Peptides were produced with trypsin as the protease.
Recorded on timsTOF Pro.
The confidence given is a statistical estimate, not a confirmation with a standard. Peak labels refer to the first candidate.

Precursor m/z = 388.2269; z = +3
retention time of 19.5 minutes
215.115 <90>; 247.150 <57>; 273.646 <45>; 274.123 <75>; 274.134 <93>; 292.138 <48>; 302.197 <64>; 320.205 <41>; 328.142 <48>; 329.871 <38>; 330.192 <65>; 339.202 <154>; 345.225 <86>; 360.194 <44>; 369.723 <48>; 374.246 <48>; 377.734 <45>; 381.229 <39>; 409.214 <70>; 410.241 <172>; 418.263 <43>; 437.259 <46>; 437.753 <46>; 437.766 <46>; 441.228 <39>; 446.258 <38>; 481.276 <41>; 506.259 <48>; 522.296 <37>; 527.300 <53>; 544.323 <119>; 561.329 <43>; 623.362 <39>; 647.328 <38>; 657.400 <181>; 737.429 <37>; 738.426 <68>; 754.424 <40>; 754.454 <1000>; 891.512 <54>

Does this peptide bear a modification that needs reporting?
No, nothing to report.

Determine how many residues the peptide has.
Length: 11 residues.

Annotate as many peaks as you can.
345.225: y3 +LGR | 544.323: y5 +QA | 657.400: y6 +I | 754.454: y7 +P | 377.734: y7 2+ | 891.512: y8 +H | 446.258: y8 2+ | 409.214: b4 | 215.115: y2-NH3 | 527.300: y5-NH3 | 737.429: y7-NH3 | 437.753: y8-NH3 2+ | 339.202: int PIQ | 410.241: int PIQA

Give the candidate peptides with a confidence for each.
VATHPIQALGR
Certainty: 0.99

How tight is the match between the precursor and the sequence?
That is an error of -2.6 ppm, since the calculated m/z is 388.2279.

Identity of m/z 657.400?
What appears at m/z 657.400 is y6, namely the last 6 residues (IQALGR), charge 1+.